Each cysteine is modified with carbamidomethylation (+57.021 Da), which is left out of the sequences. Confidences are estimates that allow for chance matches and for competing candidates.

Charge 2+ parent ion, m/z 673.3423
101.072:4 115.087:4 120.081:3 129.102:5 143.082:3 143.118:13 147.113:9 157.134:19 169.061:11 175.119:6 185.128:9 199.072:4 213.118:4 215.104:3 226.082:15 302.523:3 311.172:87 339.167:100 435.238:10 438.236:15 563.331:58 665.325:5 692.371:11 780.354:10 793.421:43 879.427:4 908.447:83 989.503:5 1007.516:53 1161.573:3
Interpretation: AN[Ammonia-loss]GIVDTEPYRK, 0.75; else something unlisted, 0.25
Annotated peaks:
339.167: b4
311.172: a4
908.447: y7
563.331: y4
1007.516: y8
793.421: y6
226.082: b3
438.236: b5
169.061: b2
692.371: y5
147.113: y1
989.503: y8-H2O
129.102: y1-H2O
215.104: int VD

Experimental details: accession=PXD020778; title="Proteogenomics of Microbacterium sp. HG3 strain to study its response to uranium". The sample material stems from Microbacterium sp. Conditions of this sample: strain: HG3. Peptides were produced with trypsin as the protease. Tandem mass spectra were obtained on Q Exactive HF.